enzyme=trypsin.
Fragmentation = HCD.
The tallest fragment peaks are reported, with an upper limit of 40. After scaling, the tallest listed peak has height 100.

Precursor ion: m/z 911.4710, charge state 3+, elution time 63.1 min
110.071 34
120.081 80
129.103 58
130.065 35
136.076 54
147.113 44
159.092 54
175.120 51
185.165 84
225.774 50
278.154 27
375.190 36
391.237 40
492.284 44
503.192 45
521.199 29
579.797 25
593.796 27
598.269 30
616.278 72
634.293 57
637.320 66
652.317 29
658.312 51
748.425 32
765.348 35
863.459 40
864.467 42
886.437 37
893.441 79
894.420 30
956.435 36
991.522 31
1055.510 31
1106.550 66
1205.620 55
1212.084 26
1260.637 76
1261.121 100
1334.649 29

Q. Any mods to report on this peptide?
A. No, none to report.

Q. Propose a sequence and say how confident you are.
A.
* LVPPRDWPPPGWEVDQDELAFIR (high, 90%)

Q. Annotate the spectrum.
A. imm. F (120.08), imm. W (159.09), y1 (175.12), a2 (185.17), int(PPRDW) (652.32), y6 (748.43), y7 (863.46), b7 (864.47), y15 2+ (886.44), y8 (991.52), y9 (1106.55), y10 (1205.62), y20 2+ (1212.08), y21 2+ (1260.64), y11 (1334.65)

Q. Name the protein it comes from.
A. S1 motif domain-containing protein (CFC21_043181, A0A9R1FP68), residues 151 to 173; it is shared, with other genes numbering 1.

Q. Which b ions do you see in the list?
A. b7.

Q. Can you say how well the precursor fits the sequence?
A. Calculated m/z: 911.4659; error: +5.6 ppm.